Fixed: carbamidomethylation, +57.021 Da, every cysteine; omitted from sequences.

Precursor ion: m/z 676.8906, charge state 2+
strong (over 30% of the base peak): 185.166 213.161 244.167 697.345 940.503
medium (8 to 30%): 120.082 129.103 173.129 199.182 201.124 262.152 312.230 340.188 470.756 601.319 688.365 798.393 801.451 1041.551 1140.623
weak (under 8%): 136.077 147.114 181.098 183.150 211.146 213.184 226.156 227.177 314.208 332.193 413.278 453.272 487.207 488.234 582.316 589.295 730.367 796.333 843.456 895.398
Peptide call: VLVTPLELEDPK
Chance of being right: 99%
Runners-up: nothing close
Elemental formula: C62H105N13O20; Mass error: +5.0 ppm; Bonds covered: 9 of 11; Measured neutral mass: 1351.767 Da; Order not shown by the fragments: V1-L2, E9-D10
Assignments: y1-18 129.103; y1 147.114; internal VT-28 173.129; internal PL-28 183.150; a2 185.166; internal VT 201.124; internal PL 211.146; b2 213.161; y2-18 226.156; y2 244.167; b3 312.230; internal LVT 314.208; internal PLE 340.188; b4 413.278; internal PLEL 453.272; y8^2+ 470.756; internal ELED 487.207; y4 488.234; internal PLELE 582.316; y5 601.319; internal PLELED 697.345; y6 730.367; y7 843.456; y8 940.503; y9 1041.551; y10 1140.623

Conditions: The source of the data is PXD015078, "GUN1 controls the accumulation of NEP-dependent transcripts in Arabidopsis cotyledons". Sample from Arabidopsis thaliana. Soluble protein extracts from 6-day-old seedlings grown on plates with or without the plastid translation inhibitor lincomycin were analysed by DDA proteomics to find chloroplast transit peptide fragments. Wild type and gun1 mutants were compared; the runs here are wild type (Col-0) only. Sample conditions: strain: Col-0; genotype: wild type; material: seedlings (cotyledons); treatment: none (no lincomycin); time: 6 days after sowing; extract: soluble protein fraction. enzyme=trypsin. Mass spectrometer: Q Exactive.